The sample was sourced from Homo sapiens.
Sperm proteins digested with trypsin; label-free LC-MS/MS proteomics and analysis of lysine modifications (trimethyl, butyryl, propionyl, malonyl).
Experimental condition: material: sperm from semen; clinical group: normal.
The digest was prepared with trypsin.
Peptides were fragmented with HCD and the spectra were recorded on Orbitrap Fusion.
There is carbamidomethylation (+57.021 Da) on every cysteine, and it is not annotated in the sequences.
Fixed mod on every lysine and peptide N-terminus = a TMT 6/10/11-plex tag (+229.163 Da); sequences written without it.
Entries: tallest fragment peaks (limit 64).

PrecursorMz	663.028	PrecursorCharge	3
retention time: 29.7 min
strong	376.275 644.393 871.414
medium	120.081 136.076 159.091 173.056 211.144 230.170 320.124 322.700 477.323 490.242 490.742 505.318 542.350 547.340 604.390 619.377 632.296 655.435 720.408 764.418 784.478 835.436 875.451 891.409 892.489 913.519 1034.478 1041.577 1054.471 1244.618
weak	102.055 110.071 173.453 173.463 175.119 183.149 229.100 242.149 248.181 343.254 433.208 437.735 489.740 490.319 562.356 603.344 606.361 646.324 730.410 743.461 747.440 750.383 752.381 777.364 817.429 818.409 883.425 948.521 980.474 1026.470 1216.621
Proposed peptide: EGPWGDYPLVPGNK
Confidence: 0.99
Other candidates: none close
Molecular formula: C87[13C]8H141N19[15N]2O25
Cleavages seen: 7 of 13
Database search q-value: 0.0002
From protein: Putative phospholipase B-like 2 (PLBD2, Q8NHP8)
Measured neutral mass: 1986.062 Da
Peaks accounted for: imm(E) (102.06), imm(Y) (136.08), imm(W) (159.09), whole tag (230.17), y4^2+ (322.70), y1 (376.28), y2 (490.32), y3 (547.34), y4 (644.39), y5 (743.46), b6 (871.41), b7 (1034.48), a9 (1216.62), b9 (1244.62)